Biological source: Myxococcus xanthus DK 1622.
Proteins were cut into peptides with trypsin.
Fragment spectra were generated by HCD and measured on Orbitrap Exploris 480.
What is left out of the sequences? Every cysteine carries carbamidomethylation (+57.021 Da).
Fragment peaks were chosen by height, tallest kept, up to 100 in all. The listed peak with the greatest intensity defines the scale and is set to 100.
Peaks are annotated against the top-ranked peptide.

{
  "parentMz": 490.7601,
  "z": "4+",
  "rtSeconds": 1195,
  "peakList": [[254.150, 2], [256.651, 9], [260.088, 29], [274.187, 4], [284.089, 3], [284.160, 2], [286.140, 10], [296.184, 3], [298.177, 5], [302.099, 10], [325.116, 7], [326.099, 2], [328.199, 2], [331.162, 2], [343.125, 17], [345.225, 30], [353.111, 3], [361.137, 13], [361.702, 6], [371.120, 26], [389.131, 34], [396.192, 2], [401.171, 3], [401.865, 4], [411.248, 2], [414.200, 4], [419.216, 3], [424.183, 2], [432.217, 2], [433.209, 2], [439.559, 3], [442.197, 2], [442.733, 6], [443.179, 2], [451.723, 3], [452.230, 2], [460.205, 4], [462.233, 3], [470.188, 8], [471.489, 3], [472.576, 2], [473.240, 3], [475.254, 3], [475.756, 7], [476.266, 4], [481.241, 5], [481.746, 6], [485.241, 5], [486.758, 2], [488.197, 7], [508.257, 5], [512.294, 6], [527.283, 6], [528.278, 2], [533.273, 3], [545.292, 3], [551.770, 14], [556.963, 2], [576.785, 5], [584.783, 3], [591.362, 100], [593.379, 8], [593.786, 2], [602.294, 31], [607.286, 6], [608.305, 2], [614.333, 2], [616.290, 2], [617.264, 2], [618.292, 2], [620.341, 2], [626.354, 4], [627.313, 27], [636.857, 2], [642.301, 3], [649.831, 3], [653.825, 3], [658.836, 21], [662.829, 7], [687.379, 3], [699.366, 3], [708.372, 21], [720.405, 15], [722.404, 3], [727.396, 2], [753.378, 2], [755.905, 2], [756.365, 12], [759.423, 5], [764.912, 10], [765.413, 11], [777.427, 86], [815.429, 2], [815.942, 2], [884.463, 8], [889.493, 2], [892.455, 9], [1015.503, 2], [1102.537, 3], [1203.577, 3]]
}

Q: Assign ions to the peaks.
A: 274.187 (y2), 411.248 (y3), 512.294 (y4), 256.651 (y4 2+), 756.365 (y6), 884.463 (y7), 442.733 (y7 2+), 1015.503 (y8), 508.257 (y8 2+), 1102.537 (y9), 551.770 (y9 2+), 1203.577 (y10), 602.294 (y10 2+), 401.865 (y10 3+), 658.836 (y11 2+), 439.559 (y11 3+), 708.372 (y12 2+), 764.912 (y13 2+), 815.429 (y14 2+), 331.162 (b3), 545.292 (b5), 593.786 (y10-NH3 2+), 649.831 (y11-H2O 2+), 699.366 (y12-H2O 2+), 755.905 (y13-H2O 2+), 414.200 (b4-H2O), 527.283 (b5-H2O), 626.354 (b6-H2O), 765.413 (y13 2+ iso1)

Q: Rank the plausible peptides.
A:
- TQTTIVLTSMKEDTHVR (0.99)
Likely co-fragmented peptide: SDGEVFLGR (2+, m/z 490.24): 260.088 (b3), 345.225 (y3), 389.131 (b4), 488.197 (b5), 591.362 (y5), 720.405 (y6), 777.427 (y7), 892.455 (y8)